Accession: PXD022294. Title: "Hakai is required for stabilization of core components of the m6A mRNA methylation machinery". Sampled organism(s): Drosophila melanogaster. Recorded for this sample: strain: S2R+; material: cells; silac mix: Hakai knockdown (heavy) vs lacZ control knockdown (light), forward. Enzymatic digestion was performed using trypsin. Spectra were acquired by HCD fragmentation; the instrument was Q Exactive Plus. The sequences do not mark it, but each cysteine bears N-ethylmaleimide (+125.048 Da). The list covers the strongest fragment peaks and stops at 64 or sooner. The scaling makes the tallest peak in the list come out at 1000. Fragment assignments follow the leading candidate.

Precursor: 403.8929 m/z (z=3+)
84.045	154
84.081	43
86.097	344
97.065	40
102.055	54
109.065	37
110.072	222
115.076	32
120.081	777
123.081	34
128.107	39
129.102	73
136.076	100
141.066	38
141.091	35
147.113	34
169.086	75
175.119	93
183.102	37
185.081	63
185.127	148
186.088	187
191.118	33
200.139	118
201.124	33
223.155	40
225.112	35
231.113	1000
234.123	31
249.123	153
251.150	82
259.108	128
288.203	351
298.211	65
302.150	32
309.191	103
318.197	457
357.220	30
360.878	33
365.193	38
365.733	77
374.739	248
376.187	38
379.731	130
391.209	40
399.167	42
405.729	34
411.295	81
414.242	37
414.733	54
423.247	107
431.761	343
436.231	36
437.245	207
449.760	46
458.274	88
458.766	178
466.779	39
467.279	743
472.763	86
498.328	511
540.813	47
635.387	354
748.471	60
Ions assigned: 84.045 immonium E-H2O, 86.097 immonium L/I, 102.055 a_1, 110.072 immonium H, 120.081 immonium F, 185.127 y_1, 186.088 internal-AN, 201.124 internal-SL, 223.155 internal-LH-CO, 249.123 a_2, 251.150 internal-LH, 259.108 b_2-H2O, 298.211 y_2, 309.191 y_5-H2O^2+, 318.197 y_5^2+, 360.878 y_9^3+, 365.193 internal-NLH, 365.733 y_6-H2O^2+, 374.739 y_6^2+, 411.295 y_3, 423.247 y_7-NH3^2+, 431.761 y_7^2+, 436.231 internal-ANLH, 458.274 y_8-H2O^2+, 458.766 y_8-NH3^2+, 467.279 y_8^2+, 498.328 y_4, 540.813 y_9^2+, 635.387 y_5, 748.471 y_6
Candidate: EFANLHSLLR[+10.0083] (0.99)
Modified residues: a heavy SILAC label on R10 | Chemical formula: C48[13C]6H86N12[15N]4O15 | Error: +2.3 ppm | Explained intensity: 65% | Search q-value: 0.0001 | From protein: LD13361p (Snx27, Q9W486) | Position in protein: 204-213 | Organism: Drosophila melanogaster